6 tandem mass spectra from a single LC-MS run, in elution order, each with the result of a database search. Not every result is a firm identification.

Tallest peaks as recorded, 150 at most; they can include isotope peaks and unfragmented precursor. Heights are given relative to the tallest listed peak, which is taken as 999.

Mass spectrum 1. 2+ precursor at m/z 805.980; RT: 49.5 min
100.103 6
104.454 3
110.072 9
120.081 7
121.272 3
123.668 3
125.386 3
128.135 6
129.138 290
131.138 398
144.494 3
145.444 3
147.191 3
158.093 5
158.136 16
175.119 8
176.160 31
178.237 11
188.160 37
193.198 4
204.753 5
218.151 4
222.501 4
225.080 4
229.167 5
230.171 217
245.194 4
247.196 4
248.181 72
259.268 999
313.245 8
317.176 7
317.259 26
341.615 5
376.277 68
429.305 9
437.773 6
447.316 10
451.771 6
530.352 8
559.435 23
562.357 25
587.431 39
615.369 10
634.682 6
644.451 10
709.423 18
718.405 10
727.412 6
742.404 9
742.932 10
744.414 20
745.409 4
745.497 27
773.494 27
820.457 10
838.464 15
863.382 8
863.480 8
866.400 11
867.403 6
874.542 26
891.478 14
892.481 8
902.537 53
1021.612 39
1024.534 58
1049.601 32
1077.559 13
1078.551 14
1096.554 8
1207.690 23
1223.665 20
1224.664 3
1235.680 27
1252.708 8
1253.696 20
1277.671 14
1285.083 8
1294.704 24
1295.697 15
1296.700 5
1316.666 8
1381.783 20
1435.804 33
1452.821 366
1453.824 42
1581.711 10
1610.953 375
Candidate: (tmt)-K(tmt)GEEFWK(tmt) 0.90
Species: Bacillus subtilis
Peak assignments:
m/z 376.28: y1 +K(tmt)
m/z 562.36: y2 +W
m/z 709.42: y3 +F
m/z 838.46: y4 +E
m/z 1024.53: y6 +GE
m/z 587.43: b1 +(tmt)-K(tmt)
m/z 644.45: b2 +G
m/z 773.49: b3 +E
m/z 902.54: b4 +E
m/z 451.77: b4++
m/z 1049.60: b5 +F
m/z 1235.68: b6 +W
m/z 820.46: y4-H2O
m/z 559.44: a1
m/z 745.50: a3
m/z 874.54: a4
m/z 1021.61: a5
m/z 1207.69: a6
m/z 1610.95: precursor
m/z 120.08: immonium F
m/z 230.17: cleaved tag
m/z 128.14: reporter
m/z 129.14: reporter
m/z 131.14: reporter

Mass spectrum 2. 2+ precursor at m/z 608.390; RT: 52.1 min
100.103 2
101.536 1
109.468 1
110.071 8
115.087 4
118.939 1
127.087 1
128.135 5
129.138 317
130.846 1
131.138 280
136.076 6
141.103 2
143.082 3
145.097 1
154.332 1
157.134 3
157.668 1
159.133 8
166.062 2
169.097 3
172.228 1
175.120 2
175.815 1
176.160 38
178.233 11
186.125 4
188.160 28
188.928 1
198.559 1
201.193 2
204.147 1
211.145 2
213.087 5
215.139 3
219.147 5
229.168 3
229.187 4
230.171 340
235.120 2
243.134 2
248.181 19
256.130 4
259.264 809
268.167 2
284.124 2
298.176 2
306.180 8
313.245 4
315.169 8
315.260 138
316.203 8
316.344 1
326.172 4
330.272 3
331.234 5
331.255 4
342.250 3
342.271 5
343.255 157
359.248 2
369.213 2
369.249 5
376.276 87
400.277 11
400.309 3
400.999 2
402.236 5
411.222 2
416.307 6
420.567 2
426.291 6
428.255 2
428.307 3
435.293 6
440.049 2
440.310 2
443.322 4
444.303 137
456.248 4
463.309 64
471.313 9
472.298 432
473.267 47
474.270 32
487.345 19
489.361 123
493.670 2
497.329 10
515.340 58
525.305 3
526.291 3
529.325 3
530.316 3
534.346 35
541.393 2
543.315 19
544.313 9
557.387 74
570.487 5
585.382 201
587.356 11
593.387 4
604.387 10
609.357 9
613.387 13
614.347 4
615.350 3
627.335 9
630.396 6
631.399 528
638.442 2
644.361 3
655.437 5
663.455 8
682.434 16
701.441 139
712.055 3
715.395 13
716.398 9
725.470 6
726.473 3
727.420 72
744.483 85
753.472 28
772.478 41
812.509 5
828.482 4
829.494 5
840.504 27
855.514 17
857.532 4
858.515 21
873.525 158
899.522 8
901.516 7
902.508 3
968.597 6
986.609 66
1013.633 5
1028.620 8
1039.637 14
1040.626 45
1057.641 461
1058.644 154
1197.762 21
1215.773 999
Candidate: (tmt)-IEIPASK(tmt) 0.60; or (tmt)-LEIPASK(tmt) 0.35
The I/L forms fit the peaks equally well.
Peak assignments under the best match:
m/z 376.28: y1 +K(tmt)
m/z 463.31: y2 +S
m/z 534.35: y3 +A
m/z 631.40: y4 +P
m/z 316.20: y4++
m/z 744.48: y5 +I
m/z 873.53: y6 +E
m/z 343.26: b1 +(tmt)-I
m/z 472.30: b2 +E
m/z 585.38: b3 +I
m/z 682.43: b4 +P
m/z 753.47: b5 +A
m/z 840.50: b6 +S
m/z 359.25: y1-NH3
m/z 613.39: y4-H2O
m/z 855.51: y6-H2O
m/z 315.26: a1
m/z 444.30: a2
m/z 557.39: a3
m/z 812.51: a6
m/z 1215.77: precursor
m/z 256.13: int(PAS)
m/z 369.21: int(IPAS)
m/z 411.22: int(EIPA)
m/z 230.17: cleaved tag
m/z 128.14: reporter
m/z 129.14: reporter
m/z 131.14: reporter

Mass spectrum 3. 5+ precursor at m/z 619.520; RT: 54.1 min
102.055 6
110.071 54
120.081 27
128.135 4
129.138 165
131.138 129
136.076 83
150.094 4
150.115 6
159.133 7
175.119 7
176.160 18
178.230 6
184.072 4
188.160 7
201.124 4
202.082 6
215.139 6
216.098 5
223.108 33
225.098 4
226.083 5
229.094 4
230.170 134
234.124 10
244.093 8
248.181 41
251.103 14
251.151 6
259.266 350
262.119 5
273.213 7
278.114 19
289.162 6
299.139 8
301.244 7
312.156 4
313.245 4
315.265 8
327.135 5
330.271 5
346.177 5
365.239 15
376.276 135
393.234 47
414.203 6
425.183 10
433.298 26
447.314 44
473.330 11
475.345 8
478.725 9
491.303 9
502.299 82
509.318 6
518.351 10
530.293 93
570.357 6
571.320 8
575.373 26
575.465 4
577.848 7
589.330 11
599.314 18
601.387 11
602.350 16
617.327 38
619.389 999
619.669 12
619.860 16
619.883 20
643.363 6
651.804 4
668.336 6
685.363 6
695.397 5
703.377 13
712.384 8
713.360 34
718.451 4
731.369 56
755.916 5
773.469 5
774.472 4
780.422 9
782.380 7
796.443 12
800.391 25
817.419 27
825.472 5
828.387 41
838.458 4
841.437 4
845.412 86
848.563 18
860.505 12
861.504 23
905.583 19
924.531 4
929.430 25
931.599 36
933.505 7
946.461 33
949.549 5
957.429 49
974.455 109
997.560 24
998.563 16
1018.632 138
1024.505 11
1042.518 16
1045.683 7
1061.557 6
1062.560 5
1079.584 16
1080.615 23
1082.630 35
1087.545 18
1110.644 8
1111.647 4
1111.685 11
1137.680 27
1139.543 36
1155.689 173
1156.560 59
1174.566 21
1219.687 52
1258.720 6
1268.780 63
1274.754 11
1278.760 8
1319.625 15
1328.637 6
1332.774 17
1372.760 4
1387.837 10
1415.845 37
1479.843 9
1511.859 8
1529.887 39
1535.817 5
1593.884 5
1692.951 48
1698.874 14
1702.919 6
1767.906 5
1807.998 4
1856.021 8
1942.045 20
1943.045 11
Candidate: (tmt)-YHSNNEISYYNFLHSM(ox)K(tmt)DK(tmt) 0.99
Species: Bacillus subtilis
Peak assignments:
m/z 376.28: y1 +K(tmt)
m/z 491.30: y2 +D
m/z 848.56: y3 +K(tmt)
m/z 1082.63: y5 +SM(ox)
m/z 1219.69: y6 +H
m/z 1332.77: y7 +L
m/z 1479.84: y8 +F
m/z 1593.88: y9 +N
m/z 393.23: b1 +(tmt)-Y
m/z 530.29: b2 +H
m/z 617.33: b3 +S
m/z 731.37: b4 +N
m/z 845.41: b5 +N
m/z 974.46: b6 +E
m/z 1087.55: b7 +I
m/z 1174.57: b8 +S
m/z 931.60: y4-CH4SO
m/z 1018.63: y5-CH4SO
m/z 1155.69: y6-CH4SO
m/z 1268.78: y7-CH4SO
m/z 1415.85: y8-CH4SO
m/z 1529.89: y9-CH4SO
m/z 1692.95: y10-CH4SO
m/z 1856.02: y11-CH4SO
m/z 1943.05: y12-CH4SO
m/z 599.31: b3-H2O
m/z 713.36: b4-H2O
m/z 828.39: b5-NH3
m/z 414.20: b5-H2O++
m/z 957.43: b6-NH3
m/z 478.73: b6-H2O++
m/z 1156.56: b8-H2O
m/z 1319.63: b9-H2O
m/z 929.43: b13-NH3++
m/z 365.24: a1
m/z 502.30: a2
m/z 589.33: a3
m/z 703.38: a4
m/z 817.42: a5
m/z 946.46: a6
m/z 184.07: int(SN-H2O)
m/z 201.12: int(IS)
m/z 202.08: int(SN)
m/z 216.10: int(NE-CO)
m/z 223.11: int(SY-CO)
m/z 225.10: int(HS)
m/z 226.08: int(NE-H2O)
m/z 229.09: int(NN)
m/z 234.12: int(NF-CO)
m/z 244.09: int(NE)
m/z 251.10: int(SY)
m/z 251.15: int(LH)
m/z 262.12: int(NF)
m/z 278.11: int(YN)
m/z 299.14: int(YY-CO)
m/z 327.14: int(YY)
m/z 425.18: int(YNF)
m/z 102.06: immonium E
m/z 110.07: immonium H
m/z 120.08: immonium F
m/z 136.08: immonium Y
m/z 230.17: cleaved tag
m/z 128.14: reporter
m/z 129.14: reporter
m/z 131.14: reporter

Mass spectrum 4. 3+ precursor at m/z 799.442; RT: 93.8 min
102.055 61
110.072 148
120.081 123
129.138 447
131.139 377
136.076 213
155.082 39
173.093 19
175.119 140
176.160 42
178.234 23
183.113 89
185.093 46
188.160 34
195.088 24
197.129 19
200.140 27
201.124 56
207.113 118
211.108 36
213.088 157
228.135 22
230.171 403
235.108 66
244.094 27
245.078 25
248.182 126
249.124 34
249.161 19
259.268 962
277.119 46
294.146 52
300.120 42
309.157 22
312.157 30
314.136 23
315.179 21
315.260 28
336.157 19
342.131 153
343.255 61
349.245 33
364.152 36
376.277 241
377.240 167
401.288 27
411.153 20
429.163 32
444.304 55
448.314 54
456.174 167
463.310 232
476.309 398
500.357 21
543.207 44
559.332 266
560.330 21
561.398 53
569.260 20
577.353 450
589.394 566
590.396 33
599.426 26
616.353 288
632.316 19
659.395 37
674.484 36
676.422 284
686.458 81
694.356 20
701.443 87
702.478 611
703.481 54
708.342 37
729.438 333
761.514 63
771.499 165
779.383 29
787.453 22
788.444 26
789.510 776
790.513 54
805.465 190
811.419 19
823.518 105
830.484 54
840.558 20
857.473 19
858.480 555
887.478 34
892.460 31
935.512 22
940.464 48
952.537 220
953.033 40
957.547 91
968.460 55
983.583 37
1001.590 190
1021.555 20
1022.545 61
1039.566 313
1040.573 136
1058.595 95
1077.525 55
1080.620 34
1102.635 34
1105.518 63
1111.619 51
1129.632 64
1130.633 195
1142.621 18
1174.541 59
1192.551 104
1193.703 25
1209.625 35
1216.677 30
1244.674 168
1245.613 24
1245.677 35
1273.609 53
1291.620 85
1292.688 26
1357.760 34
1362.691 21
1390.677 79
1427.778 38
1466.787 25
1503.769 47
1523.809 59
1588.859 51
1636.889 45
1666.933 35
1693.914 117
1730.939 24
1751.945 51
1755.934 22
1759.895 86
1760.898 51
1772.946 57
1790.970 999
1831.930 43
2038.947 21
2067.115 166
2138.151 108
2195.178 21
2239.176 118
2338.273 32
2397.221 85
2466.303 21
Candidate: (tmt)-FVILSPDENISFEVNSK(tmt) 0.99
Species: Bacillus subtilis
Peak assignments:
m/z 376.28: y1 +K(tmt)
m/z 463.31: y2 +S
m/z 577.35: y3 +N
m/z 676.42: y4 +V
m/z 805.47: y5 +E
m/z 952.54: y6 +F
m/z 1039.57: y7 +S
m/z 377.24: b1 +(tmt)-F
m/z 476.31: b2 +V
m/z 589.39: b3 +I
m/z 702.48: b4 +L
m/z 789.51: b5 +S
m/z 1001.59: b7 +PD
m/z 1130.63: b8 +E
m/z 1244.67: b9 +N
m/z 1357.76: b10 +I
m/z 659.40: y4-NH3
m/z 787.45: y5-H2O
m/z 788.44: y5-NH3
m/z 935.51: y6-NH3
m/z 1021.56: y7-H2O
m/z 1022.55: y7-NH3
m/z 771.50: b5-H2O
m/z 983.58: b7-H2O
m/z 1427.78: b11-NH3
m/z 349.25: a1
m/z 448.31: a2
m/z 561.40: a3
m/z 674.48: a4
m/z 761.51: a5
m/z 1102.64: a8
m/z 1216.68: a9
m/z 183.11: int(LS-H2O)
m/z 185.09: int(SP)
m/z 200.14: int(NI-CO)
m/z 201.12: int(LS)
m/z 207.11: int(SF-CO)
m/z 213.09: int(PD)
m/z 228.14: int(NI)
m/z 235.11: int(SF)
m/z 244.09: int(EN)
m/z 245.08: int(DE)
m/z 249.12: int(FE-CO)
m/z 277.12: int(FE)
m/z 300.12: int(SPD)
m/z 342.13: int(PDE)
m/z 364.15: int(SFE)
m/z 429.16: int(SPDE)
m/z 456.17: int(PDEN)
m/z 569.26: int(PDENI)
m/z 102.06: immonium E
m/z 120.08: immonium F
m/z 230.17: cleaved tag
m/z 129.14: reporter
m/z 131.14: reporter
m/z 590.40: b3 isotope
m/z 703.48: b4 isotope
m/z 790.51: b5 isotope
m/z 1040.57: y7 isotope
m/z 1245.68: b9 isotope

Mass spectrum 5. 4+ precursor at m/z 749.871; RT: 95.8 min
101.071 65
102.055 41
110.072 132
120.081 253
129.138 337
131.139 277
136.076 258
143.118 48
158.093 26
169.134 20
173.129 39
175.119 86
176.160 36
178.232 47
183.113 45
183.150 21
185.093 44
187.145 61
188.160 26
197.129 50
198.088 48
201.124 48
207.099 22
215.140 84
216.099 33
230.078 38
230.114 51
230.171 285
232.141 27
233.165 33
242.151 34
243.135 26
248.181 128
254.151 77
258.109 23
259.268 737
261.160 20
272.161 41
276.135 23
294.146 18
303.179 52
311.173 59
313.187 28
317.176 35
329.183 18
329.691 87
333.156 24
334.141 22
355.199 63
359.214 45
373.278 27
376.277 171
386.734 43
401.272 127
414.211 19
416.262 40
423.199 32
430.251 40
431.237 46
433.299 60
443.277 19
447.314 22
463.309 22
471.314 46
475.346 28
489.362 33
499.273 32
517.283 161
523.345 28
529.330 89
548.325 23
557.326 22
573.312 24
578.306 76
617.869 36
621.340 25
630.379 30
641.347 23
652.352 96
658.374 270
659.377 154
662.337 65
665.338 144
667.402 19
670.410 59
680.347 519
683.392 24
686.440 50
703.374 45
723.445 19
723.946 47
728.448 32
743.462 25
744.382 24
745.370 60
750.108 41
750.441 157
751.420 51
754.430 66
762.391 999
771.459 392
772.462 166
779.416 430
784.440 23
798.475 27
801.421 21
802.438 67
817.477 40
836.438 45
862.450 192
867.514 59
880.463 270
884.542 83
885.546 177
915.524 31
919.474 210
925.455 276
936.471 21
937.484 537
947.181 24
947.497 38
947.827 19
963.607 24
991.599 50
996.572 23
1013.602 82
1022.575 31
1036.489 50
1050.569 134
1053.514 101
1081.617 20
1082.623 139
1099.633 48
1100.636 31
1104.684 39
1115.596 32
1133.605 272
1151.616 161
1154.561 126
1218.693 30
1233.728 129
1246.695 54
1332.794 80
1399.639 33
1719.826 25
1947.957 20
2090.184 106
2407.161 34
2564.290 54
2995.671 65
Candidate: (tmt)-EASYVTGITLFADGGMTQYPSFQAGR 0.99
Species: Bacillus subtilis
Peak assignments:
m/z 175.12: y1 +R
m/z 232.14: y2 +G
m/z 303.18: y3 +A
m/z 431.24: y4 +Q
m/z 578.31: y5 +F
m/z 665.34: y6 +S
m/z 762.39: y7 +P
m/z 925.46: y8 +Y
m/z 1053.51: y9 +Q
m/z 1154.56: y10 +T
m/z 1399.64: y13 +GGM
m/z 359.21: b1 +(tmt)-E
m/z 430.25: b2 +A
m/z 517.28: b3 +S
m/z 680.35: b4 +Y
m/z 779.42: b5 +V
m/z 880.46: b6 +T
m/z 937.48: b7 +G
m/z 1050.57: b8 +I
m/z 1151.62: b9 +T
m/z 158.09: y1-NH3
m/z 414.21: y4-NH3
m/z 744.38: y7-H2O
m/z 1036.49: y9-NH3
m/z 499.27: b3-H2O
m/z 662.34: b4-H2O
m/z 862.45: b6-H2O
m/z 919.47: b7-H2O
m/z 1133.61: b9-H2O
m/z 1246.70: b10-H2O
m/z 652.35: a4
m/z 751.42: a5
m/z 1022.58: a8
m/z 745.37: precursor-H2O++++
m/z 173.13: int(VT-CO)
m/z 183.11: int(VT-H2O)
m/z 185.09: int(PS)
m/z 187.15: int(IT-CO)
m/z 197.13: int(IT-H2O)
m/z 201.12: int(VT)
m/z 215.14: int(IT)
m/z 230.08: int(DGG)
m/z 230.11: int(TQ)
m/z 233.17: int(LF-CO)
m/z 254.15: int(TGI-H2O)
m/z 261.16: int(LF)
m/z 272.16: int(TGI)
m/z 276.14: int(FQ)
m/z 334.14: int(FAD)
m/z 101.07: immonium Q
m/z 102.06: immonium E
m/z 120.08: immonium F
m/z 136.08: immonium Y
m/z 230.17: cleaved tag
m/z 129.14: reporter
m/z 131.14: reporter

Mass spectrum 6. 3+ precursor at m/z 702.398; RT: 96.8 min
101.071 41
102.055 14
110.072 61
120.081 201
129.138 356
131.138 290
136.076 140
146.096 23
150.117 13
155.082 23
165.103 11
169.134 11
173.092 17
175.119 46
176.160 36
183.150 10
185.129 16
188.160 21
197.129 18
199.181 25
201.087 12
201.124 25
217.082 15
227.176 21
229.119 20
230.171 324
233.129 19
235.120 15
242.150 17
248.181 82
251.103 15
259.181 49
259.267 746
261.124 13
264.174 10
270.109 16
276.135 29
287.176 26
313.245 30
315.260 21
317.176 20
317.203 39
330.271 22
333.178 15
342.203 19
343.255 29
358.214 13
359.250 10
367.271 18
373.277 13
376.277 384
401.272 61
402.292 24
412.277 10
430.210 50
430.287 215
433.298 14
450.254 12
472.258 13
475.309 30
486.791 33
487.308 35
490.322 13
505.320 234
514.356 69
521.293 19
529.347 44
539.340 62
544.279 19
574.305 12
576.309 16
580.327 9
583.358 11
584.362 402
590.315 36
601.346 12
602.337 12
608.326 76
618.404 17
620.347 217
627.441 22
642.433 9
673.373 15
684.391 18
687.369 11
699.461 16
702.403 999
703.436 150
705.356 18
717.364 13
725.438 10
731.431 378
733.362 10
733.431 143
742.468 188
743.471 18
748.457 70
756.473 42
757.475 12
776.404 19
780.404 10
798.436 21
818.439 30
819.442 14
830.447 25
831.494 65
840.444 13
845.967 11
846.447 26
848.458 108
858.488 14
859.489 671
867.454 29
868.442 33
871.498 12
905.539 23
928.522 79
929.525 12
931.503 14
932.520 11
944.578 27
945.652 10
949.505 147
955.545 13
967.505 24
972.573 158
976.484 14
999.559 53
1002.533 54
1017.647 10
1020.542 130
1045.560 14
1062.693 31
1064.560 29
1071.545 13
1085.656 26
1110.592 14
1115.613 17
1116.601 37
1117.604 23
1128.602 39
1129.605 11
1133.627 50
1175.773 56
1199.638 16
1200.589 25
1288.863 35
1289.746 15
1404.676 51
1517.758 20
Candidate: (tmt)-SLPGFQILATDIDEK(tmt) 0.99
Species: Bacillus subtilis
Peak assignments:
m/z 376.28: y1 +K(tmt)
m/z 505.32: y2 +E
m/z 620.35: y3 +D
m/z 733.43: y4 +I
m/z 848.46: y5 +D
m/z 949.51: y6 +T
m/z 1020.54: y7 +A
m/z 1133.63: y8 +L
m/z 317.20: b1 +(tmt)-S
m/z 430.29: b2 +L
m/z 584.36: b4 +PG
m/z 731.43: b5 +F
m/z 859.49: b6 +Q
m/z 972.57: b7 +I
m/z 1085.66: b8 +L
m/z 359.25: y1-NH3
m/z 487.31: y2-H2O
m/z 602.34: y3-H2O
m/z 358.21: y4-H2O++
m/z 830.45: y5-H2O
m/z 931.50: y6-H2O
m/z 1002.53: y7-H2O
m/z 1115.61: y8-H2O
m/z 1116.60: y8-NH3
m/z 412.28: b2-H2O
m/z 955.55: b7-NH3
m/z 402.29: a2
m/z 703.44: a5
m/z 831.49: a6
m/z 944.58: a7
m/z 702.40: precursor+++
m/z 155.08: int(PG)
m/z 173.09: int(AT)
m/z 185.13: int(LA)
m/z 199.18: int(IL-CO)
m/z 201.12: int(DI-CO)
m/z 217.08: int(TD)
m/z 227.18: int(IL)
m/z 229.12: int(DI)
m/z 242.15: int(QI)
m/z 276.14: int(FQ)
m/z 430.21: int(PGFQ)
m/z 101.07: immonium Q
m/z 102.06: immonium E
m/z 120.08: immonium F
m/z 230.17: cleaved tag
m/z 129.14: reporter
m/z 131.14: reporter
m/z 1117.60: y8-NH3 isotope

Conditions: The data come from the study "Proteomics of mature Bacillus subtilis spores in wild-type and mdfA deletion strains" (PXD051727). The sample originates from Bacillus subtilis PY79. The proteins were cleaved with trypsin. Run on Orbitrap Fusion.